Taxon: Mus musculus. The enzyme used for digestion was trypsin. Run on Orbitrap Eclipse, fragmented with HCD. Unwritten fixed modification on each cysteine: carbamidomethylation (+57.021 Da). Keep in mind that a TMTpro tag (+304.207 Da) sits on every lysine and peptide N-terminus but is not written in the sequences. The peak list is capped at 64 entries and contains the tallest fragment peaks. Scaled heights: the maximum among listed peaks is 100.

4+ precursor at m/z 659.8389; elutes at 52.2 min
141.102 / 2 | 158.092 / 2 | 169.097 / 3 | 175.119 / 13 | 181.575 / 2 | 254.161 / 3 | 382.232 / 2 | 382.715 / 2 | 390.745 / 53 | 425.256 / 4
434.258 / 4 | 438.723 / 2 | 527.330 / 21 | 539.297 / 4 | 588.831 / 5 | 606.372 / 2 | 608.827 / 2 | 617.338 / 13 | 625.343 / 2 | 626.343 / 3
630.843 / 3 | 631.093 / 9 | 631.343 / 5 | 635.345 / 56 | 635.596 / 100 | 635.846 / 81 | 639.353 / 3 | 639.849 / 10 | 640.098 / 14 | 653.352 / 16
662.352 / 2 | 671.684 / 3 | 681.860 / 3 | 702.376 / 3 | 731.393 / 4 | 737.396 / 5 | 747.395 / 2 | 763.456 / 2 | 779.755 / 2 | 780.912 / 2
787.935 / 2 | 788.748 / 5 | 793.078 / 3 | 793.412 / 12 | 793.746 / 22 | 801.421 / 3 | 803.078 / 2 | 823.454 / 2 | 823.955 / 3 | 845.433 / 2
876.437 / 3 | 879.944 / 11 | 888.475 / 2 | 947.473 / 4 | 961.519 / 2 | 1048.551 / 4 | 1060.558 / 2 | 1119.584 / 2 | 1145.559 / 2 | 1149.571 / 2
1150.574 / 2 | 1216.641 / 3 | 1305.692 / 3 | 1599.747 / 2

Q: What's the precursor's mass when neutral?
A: Neutral mass = 4 × (m/z − 1.00728) = 2635.326 Da.

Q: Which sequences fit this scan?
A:
- ESSREALVEPASES(+79.97)PRPALAR (99%)

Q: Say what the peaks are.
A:
mz,ion
175.119,y1 +R
527.330,y5
390.745,y7++ +PR
947.473,y8 +S(+79.97)
434.258,b1 +E
382.715,b4++ +SSR
539.297,b7++ +EAL
588.831,b8++ +V
1305.692,b9 +E
653.352,b9++
737.396,b11++ +PA
780.912,b12++ +S
845.433,b13++ +E
158.092,y1-NH3
763.456,y7-NH3
382.232,y7-NH3++
425.256,y8-H3PO4++
617.338,y12-H3PO4++
681.860,y13-H3PO4++
731.393,y14-H3PO4++
787.935,y15-H3PO4++
823.454,y16-H3PO4++
747.395,b4-NH3
876.437,b5-NH3
438.723,b5-NH3++
1060.558,b7-NH3
879.944,b14-H3PO4++
635.345,precursor-H3PO4++++
141.102,internal PA-CO
169.097,internal PA
254.161,internal PR
606.372,internal PRPALA
635.596,precursor-H3PO4++++ isotope
635.846,precursor-H3PO4++++ 2nd isotope
823.955,y16-H3PO4++ isotope

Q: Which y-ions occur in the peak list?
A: y1, y5, y7 and y8.

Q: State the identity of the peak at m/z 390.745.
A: The signal at m/z 390.745 corresponds to y7++, namely the last 7 residues (PRPALAR), charge 2+.

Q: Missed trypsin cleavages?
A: 1 in total, after R4.